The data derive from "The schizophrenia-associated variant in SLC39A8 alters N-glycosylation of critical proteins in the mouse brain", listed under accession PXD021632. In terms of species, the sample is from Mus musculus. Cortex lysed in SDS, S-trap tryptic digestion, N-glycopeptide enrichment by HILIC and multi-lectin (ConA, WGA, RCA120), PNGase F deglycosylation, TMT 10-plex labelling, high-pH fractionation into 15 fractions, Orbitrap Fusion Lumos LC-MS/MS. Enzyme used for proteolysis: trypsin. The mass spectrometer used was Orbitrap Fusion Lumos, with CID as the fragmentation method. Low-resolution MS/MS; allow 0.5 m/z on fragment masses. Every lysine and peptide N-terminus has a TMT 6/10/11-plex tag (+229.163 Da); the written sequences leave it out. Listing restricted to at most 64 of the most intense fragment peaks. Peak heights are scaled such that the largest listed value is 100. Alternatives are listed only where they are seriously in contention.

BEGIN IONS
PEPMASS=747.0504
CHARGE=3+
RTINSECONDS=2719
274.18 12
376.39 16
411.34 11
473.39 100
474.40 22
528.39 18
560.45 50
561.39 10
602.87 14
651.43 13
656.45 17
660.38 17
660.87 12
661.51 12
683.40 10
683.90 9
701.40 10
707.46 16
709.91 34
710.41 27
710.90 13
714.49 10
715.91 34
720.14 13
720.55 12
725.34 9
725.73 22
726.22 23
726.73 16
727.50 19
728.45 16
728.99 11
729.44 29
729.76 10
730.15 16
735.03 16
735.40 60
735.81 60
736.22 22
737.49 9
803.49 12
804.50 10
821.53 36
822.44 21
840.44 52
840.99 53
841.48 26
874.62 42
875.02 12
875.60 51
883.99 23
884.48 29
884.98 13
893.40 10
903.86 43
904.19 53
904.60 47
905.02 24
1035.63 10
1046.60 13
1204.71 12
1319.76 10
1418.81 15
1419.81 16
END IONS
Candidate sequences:
#1 NAIQAFGN[+0.9840]GTDVNM[+15.9949]SPK (probable, 95%)
Modified residues: deamidation on N8 and oxidation on M14; Formula: C90[13C]8H157N23[15N]2O32S; Calculated monoisotopic mass: 2238.1356 Da; Error: -2.8 ppm; Share of listed intensity explained: 47%; Bonds covered: 12 of 16; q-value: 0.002; Residues whose order the peaks leave open: N1-I3, G7-N8, G9-T10
What each peak is: 376.39 is y1, 473.39 is y2, 560.45 is y3, 707.46 is y4, 821.53 is y5, 411.34 is y5++, 1035.63 is y7, 683.40 is y11++, 528.39 is b3, 656.45 is b4, 727.50 is b5, 874.62 is b6, 1046.60 is b8, 1204.71 is b10, 602.87 is b10++, 1319.76 is b11, 660.38 is b11++, 1418.81 is b12, 709.91 is b12++, 840.44 is b14++, 883.99 is b15++, 803.49 is y5-H2O, 904.19 is y15-H2O++, 651.43 is b11-H2O++, 875.02 is b15-H2O++, 474.40 is y2 iso1, 561.39 is y3 iso1, 822.44 is y5 iso1, 1419.81 is b12 iso1